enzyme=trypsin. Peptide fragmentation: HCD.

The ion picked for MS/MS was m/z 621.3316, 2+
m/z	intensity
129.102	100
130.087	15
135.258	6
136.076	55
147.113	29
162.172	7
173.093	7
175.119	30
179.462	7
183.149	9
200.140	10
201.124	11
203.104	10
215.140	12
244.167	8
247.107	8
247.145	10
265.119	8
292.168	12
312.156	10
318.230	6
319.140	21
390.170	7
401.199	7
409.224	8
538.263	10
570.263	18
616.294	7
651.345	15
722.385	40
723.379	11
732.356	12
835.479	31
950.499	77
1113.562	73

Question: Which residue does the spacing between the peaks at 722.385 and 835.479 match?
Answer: The peaks are 113.094 apart, matching leucine or isoleucine (L/I) with residue mass 113.084.

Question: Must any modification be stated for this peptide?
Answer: No, none to report.

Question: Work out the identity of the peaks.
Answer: y1 (175.119); y3 (409.224); y4 (538.263); y5 (651.345); y6 (722.385); y7 (835.479); y8 (950.499); y9 (1113.562); b2 (292.168); b3-NH3 (390.170); imm. Y (136.076)

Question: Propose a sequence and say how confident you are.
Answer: KYDLAIEAYR (99%)

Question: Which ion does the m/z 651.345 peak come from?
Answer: Ion y5 is the peak at m/z 651.345: the last 5 residues (IEAYR), charge 1+.

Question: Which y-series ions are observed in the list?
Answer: y1, y3, y4, y5, y6, y7, y8 and y9.

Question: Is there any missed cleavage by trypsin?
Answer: Yes; the enzyme missed 1, after K1.

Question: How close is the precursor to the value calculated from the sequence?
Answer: Calc. m/z 621.3299, error +2.8 ppm.